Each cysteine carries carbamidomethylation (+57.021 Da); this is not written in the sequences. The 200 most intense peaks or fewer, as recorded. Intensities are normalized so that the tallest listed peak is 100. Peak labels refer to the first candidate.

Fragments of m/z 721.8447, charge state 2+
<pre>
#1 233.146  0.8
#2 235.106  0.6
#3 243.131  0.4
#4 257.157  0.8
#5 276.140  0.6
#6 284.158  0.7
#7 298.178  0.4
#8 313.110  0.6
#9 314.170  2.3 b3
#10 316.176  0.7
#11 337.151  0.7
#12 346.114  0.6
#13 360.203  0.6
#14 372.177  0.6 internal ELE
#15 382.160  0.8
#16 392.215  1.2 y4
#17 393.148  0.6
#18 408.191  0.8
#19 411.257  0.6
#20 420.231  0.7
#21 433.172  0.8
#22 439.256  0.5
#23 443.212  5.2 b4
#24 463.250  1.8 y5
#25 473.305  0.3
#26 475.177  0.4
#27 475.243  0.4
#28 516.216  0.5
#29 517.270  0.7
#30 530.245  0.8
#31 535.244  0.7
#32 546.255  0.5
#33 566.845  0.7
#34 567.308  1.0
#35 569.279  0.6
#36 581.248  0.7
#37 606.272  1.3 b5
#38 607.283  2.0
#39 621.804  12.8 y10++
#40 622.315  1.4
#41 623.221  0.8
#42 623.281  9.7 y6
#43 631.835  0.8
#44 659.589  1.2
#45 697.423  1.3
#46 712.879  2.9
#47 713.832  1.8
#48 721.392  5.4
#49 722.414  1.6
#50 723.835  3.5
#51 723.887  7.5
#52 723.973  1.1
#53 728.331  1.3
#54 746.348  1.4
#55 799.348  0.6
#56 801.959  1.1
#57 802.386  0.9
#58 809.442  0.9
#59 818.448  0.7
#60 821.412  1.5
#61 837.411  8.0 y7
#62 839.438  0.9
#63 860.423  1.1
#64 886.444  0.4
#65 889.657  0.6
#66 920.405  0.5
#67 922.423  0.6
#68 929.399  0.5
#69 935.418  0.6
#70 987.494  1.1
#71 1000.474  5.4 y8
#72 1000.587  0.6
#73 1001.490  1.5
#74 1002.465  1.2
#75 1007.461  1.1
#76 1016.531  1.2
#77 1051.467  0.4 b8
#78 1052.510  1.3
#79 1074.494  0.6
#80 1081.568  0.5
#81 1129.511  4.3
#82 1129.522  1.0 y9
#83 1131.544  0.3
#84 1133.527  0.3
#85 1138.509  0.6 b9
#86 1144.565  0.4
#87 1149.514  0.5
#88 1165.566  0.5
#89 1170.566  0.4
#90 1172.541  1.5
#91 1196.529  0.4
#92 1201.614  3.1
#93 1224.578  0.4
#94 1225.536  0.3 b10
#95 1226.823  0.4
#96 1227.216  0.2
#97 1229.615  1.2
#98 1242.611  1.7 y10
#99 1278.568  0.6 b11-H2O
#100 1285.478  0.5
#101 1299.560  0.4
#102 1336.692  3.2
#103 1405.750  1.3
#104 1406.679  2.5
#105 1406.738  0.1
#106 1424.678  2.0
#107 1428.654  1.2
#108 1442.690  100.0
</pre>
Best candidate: AELEYK[hydroxyisobutyryl]CASSAK
Probability correct: 90%
PTMs: hydroxyisobutyrylation on K6 | Chemical formula: C61H99N15O23S | Error: -0.7 ppm | Bond coverage: 9 of 11 | From protein: Thrombomodulin (Thbd, P15306) | Position in protein: 550-561 | Organism: Mus musculus

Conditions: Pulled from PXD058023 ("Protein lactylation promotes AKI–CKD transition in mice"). Sample organism: Mus musculus. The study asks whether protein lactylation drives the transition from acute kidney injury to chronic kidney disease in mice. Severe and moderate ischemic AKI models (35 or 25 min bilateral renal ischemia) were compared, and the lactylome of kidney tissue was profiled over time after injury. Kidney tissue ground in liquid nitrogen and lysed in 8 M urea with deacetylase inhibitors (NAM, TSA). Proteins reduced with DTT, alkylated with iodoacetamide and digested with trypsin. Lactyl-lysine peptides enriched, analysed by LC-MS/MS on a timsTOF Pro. Protein digestion was performed with trypsin. Spectra were acquired on timsTOF Pro. Multiply charged fragments may be listed at their singly charged m/z, since the data were charge-deconvoluted.